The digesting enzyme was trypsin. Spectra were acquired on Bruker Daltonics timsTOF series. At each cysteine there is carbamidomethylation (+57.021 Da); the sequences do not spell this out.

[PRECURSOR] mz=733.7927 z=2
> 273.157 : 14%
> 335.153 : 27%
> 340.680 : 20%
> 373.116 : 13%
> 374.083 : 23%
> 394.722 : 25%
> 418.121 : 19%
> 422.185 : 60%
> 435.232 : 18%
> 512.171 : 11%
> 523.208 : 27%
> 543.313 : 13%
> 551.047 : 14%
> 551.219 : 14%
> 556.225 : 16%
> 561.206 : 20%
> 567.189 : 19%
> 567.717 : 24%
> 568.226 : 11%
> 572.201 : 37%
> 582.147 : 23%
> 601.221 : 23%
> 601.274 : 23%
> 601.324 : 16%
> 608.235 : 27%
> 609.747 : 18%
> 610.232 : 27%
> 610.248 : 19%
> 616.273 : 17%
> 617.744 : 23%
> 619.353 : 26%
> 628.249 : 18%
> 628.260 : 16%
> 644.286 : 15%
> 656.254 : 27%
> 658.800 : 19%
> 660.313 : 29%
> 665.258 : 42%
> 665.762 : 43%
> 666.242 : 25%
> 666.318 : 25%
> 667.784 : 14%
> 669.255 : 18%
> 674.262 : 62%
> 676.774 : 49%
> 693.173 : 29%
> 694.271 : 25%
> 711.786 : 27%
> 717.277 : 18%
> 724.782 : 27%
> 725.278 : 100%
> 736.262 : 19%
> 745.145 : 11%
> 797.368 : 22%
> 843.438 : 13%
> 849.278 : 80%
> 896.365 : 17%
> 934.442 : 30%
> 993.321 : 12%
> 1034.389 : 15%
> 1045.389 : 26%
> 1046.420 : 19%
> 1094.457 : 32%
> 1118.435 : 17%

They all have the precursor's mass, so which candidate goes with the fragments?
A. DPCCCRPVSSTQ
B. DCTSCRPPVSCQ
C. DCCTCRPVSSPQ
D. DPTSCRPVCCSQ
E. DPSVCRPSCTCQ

The answer is A.

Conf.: 98%
Fragment annotation:
- 335.153: y3
- 373.116: b3
- 418.121: int. PCC
- 422.185: y4
- 523.208: b8²⁺
- 601.221: b10-H2O²⁺
- 601.274: y6-NH3
- 610.232: b10²⁺
- 693.173: b5
- 724.782: prec-H2O²⁺
- 725.278: prec-NH3²⁺
- 849.278: b6
- 934.442: y8
- 1045.389: b8
- 1094.457: y9